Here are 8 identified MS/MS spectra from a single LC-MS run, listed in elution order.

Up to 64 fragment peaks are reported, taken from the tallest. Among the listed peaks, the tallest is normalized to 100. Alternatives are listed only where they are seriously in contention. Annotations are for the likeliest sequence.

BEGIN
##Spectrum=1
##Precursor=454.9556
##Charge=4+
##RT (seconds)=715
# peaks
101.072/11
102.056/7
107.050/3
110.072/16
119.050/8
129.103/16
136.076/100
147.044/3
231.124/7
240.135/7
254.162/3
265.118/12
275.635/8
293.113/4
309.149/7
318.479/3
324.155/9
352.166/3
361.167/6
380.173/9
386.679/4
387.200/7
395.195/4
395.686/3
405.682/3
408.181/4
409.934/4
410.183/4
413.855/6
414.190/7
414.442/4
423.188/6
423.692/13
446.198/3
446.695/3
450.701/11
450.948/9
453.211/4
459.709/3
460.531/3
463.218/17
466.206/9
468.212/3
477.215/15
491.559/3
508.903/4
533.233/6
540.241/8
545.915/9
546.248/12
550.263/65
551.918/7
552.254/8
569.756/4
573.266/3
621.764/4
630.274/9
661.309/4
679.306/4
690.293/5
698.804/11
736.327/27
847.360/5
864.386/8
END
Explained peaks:
- 453.211: y3 +RDY
- 550.263: y4 +P
- 275.635: y4^2
- 679.306: y5 +E
- 736.327: y6 +G
- 864.386: y7 +Q
- 630.274: y11^2
- 698.804: y12^2 +H
- 466.206: y12^3
- 508.903: y13^3 +K
- 551.918: y14^3 +E
- 414.190: y14^4
- 293.113: b2 +YE
- 477.215: b8^2
- 318.479: b8^3
- 361.167: b9^3 +Q
- 569.756: b10^2 +G
- 380.173: b10^3
- 423.188: b11^3 +E
- 545.915: b14^3 +PRD
- 533.233: y4-NH3
- 847.360: y7-NH3
- 423.692: y7-H2O^2
- 621.764: y11-NH3^2
- 690.293: y12-NH3^2
- 468.212: b8-H2O^2
- 265.118: a2
- 450.701: prec-NH3^4
- 254.162: PR internal
- 101.072: imm Q
- 102.056: imm E
- 110.072: imm H
- 136.076: imm Y
- 414.442: y14^4 isotope
- 450.948: prec-NH3^4 isotope
- 546.248: b14^3 isotope
- 552.254: y14^3 isotope
Possible identities:
  YEKHGNSHQGEPRDY (confident, 99%)
Calculated monoisotopic mass: 1815.7925 Da; Bond coverage: 10 of 14; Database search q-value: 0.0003

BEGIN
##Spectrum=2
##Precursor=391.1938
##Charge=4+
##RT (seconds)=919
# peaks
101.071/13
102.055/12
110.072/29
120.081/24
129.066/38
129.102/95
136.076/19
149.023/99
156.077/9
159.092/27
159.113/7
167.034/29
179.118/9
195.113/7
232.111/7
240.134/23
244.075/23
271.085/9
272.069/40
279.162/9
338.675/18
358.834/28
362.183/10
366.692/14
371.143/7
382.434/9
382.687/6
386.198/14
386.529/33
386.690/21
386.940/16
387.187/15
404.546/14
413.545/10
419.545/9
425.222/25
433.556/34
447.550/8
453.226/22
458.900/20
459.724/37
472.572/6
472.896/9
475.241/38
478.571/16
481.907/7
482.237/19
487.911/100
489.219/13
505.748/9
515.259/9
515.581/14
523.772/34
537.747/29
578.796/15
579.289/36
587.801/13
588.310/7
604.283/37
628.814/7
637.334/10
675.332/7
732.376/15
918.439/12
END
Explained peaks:
- 475.241: y4
- 604.283: y5 +E
- 732.376: y6 +K
- 366.692: y6^2
- 918.439: y8 +GE
- 459.724: y8^2
- 523.772: y9^2 +K
- 587.801: y10^2 +Q
- 637.334: y11^2 +V
- 425.222: y11^3
- 478.571: y12^3 +C[Carbamidomethyl]
- 453.226: b12^3
- 515.259: y9-NH3^2
- 578.796: y10-H2O^2
- 579.289: y10-NH3^2
- 628.814: y11-NH3^2
- 271.085: b2-H2O
- 272.069: b2-NH3
- 371.143: b3-NH3
- 101.071: a1
- 386.690: prec-H2O^4
- 386.940: prec-NH3^4
- 387.187: EKE internal
- 102.055: imm E
- 159.092: imm W
Possible identities:
  QC[Carbamidomethyl]VQKGEKEGRGW (confident, 99%)
Calculated monoisotopic mass: 1560.7467 Da; Bond coverage: 9 of 12; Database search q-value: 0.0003

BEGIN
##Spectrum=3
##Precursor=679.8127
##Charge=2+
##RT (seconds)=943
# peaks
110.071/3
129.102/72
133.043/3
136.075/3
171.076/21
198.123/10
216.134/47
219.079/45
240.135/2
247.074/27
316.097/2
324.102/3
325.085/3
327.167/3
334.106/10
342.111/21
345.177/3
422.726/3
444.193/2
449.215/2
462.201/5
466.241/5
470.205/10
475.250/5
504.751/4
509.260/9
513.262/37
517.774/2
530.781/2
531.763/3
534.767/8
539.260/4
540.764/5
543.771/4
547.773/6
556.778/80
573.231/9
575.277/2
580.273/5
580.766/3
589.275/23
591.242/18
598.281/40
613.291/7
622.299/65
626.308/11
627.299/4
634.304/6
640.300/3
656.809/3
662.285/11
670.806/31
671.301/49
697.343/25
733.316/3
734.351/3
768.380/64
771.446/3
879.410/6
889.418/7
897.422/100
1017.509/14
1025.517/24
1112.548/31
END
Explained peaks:
- 342.111: y2 +C[Carbamidomethyl]Y
- 470.205: y3 +K
- 626.308: y4 +R
- 697.343: y5 +A
- 768.380: y6 +A
- 897.422: y7 +E
- 449.215: y7^2
- 1025.517: y8 +K
- 513.262: y8^2
- 1112.548: y9 +S
- 556.778: y9^2
- 622.299: y10^2 +M
- 247.074: b2 +DM
- 334.106: b3 +S
- 462.201: b4 +K
- 591.242: b5 +E
- 662.285: b6 +A
- 733.316: b7 +A
- 889.418: b8 +R
- 1017.509: b9 +K
- 509.260: b9^2
- 589.275: b10^2 +C[Carbamidomethyl]
- 324.102: y2-H2O
- 879.410: y7-H2O
- 504.751: y8-NH3^2
- 547.773: y9-H2O^2
- 613.291: y10-H2O^2
- 316.097: b3-H2O
- 444.193: b4-H2O
- 573.231: b5-H2O
- 580.273: b10-H2O^2
- 580.766: b10-NH3^2
- 219.079: a2
- 670.806: prec-H2O^2
- 671.301: prec-NH3^2
- 198.123: SK-H2O internal
- 216.134: SK internal
- 327.167: SKE-H2O internal
- 345.177: SKE internal
- 133.043: imm C(cam)
- 136.075: imm Y
Possible identities:
  DMSKEAARKC[Carbamidomethyl]Y (confident, 99%)
Calculated monoisotopic mass: 1357.6119 Da; Bond coverage: 10 of 10; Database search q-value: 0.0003

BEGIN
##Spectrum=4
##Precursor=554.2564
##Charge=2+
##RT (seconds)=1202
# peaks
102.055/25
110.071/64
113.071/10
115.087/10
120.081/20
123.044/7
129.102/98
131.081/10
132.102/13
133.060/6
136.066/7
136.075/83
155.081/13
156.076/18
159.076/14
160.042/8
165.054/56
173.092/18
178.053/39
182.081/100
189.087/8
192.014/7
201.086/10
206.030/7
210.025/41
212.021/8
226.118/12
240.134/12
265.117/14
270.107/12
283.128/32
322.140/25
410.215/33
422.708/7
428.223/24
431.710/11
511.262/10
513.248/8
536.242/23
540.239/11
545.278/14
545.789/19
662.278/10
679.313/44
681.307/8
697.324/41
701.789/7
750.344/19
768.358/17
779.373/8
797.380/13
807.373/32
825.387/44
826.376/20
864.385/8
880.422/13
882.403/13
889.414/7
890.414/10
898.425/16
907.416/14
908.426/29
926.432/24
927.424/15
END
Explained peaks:
- 182.081: y1 +Y
- 283.128: y2 +T
- 907.416: y9
- 201.086: b2 +EA
- 428.223: b4 +AR
- 697.324: b7 +PGD
- 768.358: b8 +A
- 825.387: b9 +G
- 926.432: b10 +T
- 265.117: y2-H2O
- 322.140: y3-H2O
- 662.278: y7-H2O
- 889.414: y9-H2O
- 410.215: b4-H2O
- 679.313: b7-H2O
- 750.344: b8-H2O
- 807.373: b9-H2O
- 908.426: b10-H2O
- 102.055: a1
- 173.092: a2
- 131.081: GT-CO internal
- 155.081: PG internal
- 159.076: GT internal
- 270.107: PGD internal
- 136.075: imm Y
Possible identities:
  EAARPGDAGTY (confident, 99%)
Calculated monoisotopic mass: 1106.4993 Da; Bond coverage: 6 of 10; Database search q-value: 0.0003

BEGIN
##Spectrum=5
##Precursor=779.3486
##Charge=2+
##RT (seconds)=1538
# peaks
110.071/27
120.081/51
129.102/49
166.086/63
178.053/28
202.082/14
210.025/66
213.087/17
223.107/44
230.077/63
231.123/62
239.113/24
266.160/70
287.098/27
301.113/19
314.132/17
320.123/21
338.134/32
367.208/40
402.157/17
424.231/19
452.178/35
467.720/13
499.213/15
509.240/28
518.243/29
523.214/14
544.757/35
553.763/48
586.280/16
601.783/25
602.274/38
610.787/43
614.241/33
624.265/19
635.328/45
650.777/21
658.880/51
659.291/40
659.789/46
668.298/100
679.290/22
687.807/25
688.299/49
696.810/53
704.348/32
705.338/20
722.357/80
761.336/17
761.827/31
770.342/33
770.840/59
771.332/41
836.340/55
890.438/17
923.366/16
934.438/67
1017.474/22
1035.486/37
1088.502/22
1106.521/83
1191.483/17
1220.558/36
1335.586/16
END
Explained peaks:
- 166.086: y1 +F
- 223.107: y2 +G
- 338.134: y3 +D
- 452.178: y4 +N
- 523.214: y5 +A
- 624.265: y6 +T
- 836.340: y8 +PD
- 923.366: y9 +S
- 1191.483: y12 +GPN
- 266.160: b2 +KH
- 367.208: b3 +T
- 424.231: b4 +G
- 635.328: b6 +PN
- 722.357: b7 +S
- 934.438: b9 +PD
- 467.720: b9^2
- 1035.486: b10 +T
- 518.243: b10^2
- 1106.521: b11 +A
- 553.763: b11^2
- 1220.558: b12 +N
- 610.787: b12^2
- 1335.586: b13 +D
- 668.298: b13^2
- 696.810: b14^2 +G
- 320.123: y3-H2O
- 704.348: b7-H2O
- 705.338: b7-NH3
- 1017.474: b10-H2O
- 509.240: b10-H2O^2
- 1088.502: b11-H2O
- 544.757: b11-H2O^2
- 601.783: b12-H2O^2
- 602.274: b12-NH3^2
- 659.291: b13-H2O^2
- 659.789: b13-NH3^2
- 687.807: b14-H2O^2
- 688.299: b14-NH3^2
- 770.342: prec-H2O^2
- 770.840: prec-NH3^2
- 202.082: NS internal
- 213.087: PD internal
- 230.077: ND internal
- 239.113: HT internal
- 287.098: NDG internal
- 301.113: AND internal
- 314.132: PDT internal
- 499.213: PDTAN internal
- 614.241: PDTAND internal
- 110.071: imm H
- 120.081: imm F
Possible identities:
  KHTGPNSPDTANDGF (confident, 99%)
Calculated monoisotopic mass: 1556.6855 Da; Bond coverage: 11 of 14; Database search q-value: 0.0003

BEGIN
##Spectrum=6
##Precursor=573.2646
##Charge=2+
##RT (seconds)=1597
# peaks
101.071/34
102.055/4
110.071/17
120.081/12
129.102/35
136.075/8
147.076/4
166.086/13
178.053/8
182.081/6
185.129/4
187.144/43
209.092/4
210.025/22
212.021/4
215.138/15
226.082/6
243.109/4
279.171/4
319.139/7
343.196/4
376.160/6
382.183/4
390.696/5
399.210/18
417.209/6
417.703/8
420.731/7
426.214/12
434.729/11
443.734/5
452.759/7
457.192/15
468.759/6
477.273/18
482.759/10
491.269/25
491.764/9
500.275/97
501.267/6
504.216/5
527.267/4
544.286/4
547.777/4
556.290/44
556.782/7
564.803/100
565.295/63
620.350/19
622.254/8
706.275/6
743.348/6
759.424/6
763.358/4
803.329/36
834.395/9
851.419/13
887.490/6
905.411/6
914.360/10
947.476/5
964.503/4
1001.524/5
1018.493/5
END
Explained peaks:
- 182.081: y1 +Y
- 319.139: y2 +H
- 376.160: y3 +G
- 504.216: y4 +Q
- 706.275: y6 +SD
- 803.329: y7 +P
- 215.138: b2 +TL
- 343.196: b3 +Q
- 914.360: y8-NH3
- 457.192: y8-H2O^2
- 187.144: a2
- 101.071: imm Q
- 110.071: imm H
- 136.075: imm Y
Possible identities:
  TLQPSDQGHY (confident, 99%)
Calculated monoisotopic mass: 1144.5149 Da; Bond coverage: 7 of 9; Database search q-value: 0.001

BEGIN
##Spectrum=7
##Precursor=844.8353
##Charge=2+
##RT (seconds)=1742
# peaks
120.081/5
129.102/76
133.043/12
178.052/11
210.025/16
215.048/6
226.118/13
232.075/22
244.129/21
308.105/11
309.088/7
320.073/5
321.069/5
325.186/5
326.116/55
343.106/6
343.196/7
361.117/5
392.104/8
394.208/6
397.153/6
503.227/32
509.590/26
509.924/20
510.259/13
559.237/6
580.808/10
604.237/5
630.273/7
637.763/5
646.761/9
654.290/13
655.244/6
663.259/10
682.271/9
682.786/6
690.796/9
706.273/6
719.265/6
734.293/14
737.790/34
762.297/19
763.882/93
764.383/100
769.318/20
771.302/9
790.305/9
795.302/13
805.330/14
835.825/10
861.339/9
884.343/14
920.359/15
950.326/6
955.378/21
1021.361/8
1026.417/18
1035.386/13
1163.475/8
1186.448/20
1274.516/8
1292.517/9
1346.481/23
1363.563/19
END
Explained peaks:
- 326.116: y2 +C[Carbamidomethyl]F
- 397.153: y3 +A
- 654.290: y5 +KE
- 769.318: y6 +D
- 884.343: y7 +D
- 955.378: y8 +A
- 1026.417: y9 +A
- 1186.448: y10 +C[Carbamidomethyl]
- 1346.481: y11 +C[Carbamidomethyl]
- 737.790: y12^2 +K
- 795.302: y13^2 +D
- 343.196: b3 +VDK
- 503.227: b4 +C[Carbamidomethyl]
- 663.259: b5 +C[Carbamidomethyl]
- 734.293: b6 +A
- 805.330: b7 +A
- 920.359: b8 +D
- 1035.386: b9 +D
- 1163.475: b10 +K
- 1292.517: b11 +E
- 646.761: b11^2
- 1363.563: b12 +A
- 762.297: b13^2 +C[Carbamidomethyl]
- 308.105: y2-H2O
- 325.186: b3-H2O
- 1274.516: b11-H2O
- 637.763: b11-H2O^2
- 835.825: prec-H2O^2
- 232.075: C[Carbamidomethyl]A internal
- 244.129: DK internal
- 321.069: C[Carbamidomethyl]C[Carbamidomethyl] internal
- 343.106: EAC[Carbamidomethyl]-H2O internal
- 361.117: EAC[Carbamidomethyl] internal
- 392.104: C[Carbamidomethyl]C[Carbamidomethyl]A internal
- 120.081: imm F
- 133.043: imm C(cam)
Possible identities:
  VDKC[Carbamidomethyl]C[Carbamidomethyl]AADDKEAC[Carbamidomethyl]F (confident, 99%)
Calculated monoisotopic mass: 1687.6640 Da; Bond coverage: 13 of 13; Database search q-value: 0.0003

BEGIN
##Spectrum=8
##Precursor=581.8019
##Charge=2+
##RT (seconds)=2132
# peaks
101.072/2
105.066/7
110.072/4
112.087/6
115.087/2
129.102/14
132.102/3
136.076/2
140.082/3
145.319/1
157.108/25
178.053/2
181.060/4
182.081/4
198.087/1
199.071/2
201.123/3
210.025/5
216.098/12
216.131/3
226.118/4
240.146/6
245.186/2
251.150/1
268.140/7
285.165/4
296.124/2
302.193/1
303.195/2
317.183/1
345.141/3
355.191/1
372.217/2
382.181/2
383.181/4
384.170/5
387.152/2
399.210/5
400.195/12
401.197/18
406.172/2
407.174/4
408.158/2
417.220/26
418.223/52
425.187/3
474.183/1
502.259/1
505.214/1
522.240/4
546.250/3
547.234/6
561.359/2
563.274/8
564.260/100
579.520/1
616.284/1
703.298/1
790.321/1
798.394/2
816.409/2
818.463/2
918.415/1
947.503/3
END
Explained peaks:
- 132.102: y1 +L
- 245.186: y2 +I
- 561.359: y5 +TSK
- 818.463: y7 +EQ
- 947.503: y8 +E
- 216.098: b2 +SQ
- 345.141: b3 +E
- 474.183: b4 +E
- 790.321: b7 +QTS
- 918.415: b8 +K
- 198.087: b2-H2O
- 199.071: b2-NH3
- 101.072: imm Q
Possible identities:
  SQEEQTSKIL (fairly confident, 90%)
Calculated monoisotopic mass: 1161.5877 Da; Bond coverage: 7 of 9; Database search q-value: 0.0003

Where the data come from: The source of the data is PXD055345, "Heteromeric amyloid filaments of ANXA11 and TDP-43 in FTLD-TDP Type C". Sample source (organism): Homo sapiens. Enzyme: chymotrypsin. Data were collected with HCD fragmentation on Q Exactive Plus.